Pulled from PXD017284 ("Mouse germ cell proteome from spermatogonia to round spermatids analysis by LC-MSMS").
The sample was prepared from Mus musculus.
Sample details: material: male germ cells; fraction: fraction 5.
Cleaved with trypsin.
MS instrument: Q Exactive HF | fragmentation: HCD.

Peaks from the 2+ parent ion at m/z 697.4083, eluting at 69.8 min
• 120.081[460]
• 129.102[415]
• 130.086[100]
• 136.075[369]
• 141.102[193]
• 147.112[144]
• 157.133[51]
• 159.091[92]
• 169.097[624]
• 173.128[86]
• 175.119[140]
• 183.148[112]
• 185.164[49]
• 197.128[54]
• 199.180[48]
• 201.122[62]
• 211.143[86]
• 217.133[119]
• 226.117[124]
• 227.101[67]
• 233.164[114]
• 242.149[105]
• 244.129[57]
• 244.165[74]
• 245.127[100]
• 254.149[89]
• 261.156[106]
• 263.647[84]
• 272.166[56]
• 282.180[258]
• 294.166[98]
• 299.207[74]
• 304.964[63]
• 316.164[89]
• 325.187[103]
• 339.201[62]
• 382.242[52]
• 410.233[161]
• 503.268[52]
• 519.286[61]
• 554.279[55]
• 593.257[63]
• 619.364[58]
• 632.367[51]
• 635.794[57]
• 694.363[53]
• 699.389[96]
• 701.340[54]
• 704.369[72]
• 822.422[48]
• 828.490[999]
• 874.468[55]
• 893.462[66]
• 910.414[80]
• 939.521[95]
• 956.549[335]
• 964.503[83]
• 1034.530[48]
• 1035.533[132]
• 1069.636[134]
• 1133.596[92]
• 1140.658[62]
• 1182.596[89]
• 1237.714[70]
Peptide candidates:
#1 GVPAIQPVLSGLSR: 99%
PTMs: none
Elemental formula: C62H108N18O18
Calculated mass: 1392.8089 Da
Mass error: -4.9 ppm
Intensity explained: 37%
Backbone bonds with an ion: 8 of 13
From protein: Chymotrypsinogen A (P00766)
Protein's organism: Bos taurus
Neutral mass: 1392.802 Da
Cleavage: one end was not made by the enzyme
Order not shown by the fragments: G1-V2, P7-V8, S10-S13
Labelled peaks:
y1	175.119
y5	519.286
y6	632.367
y8	828.490
y9	956.549
y10	1069.636
y11	1140.658
y12	1237.714
y12^2	619.364
b3	254.149
b4	325.187
y2-NH3	245.127
y9-NH3	939.521
a2	129.102
int(PAI)	282.180
int(IQP)	339.201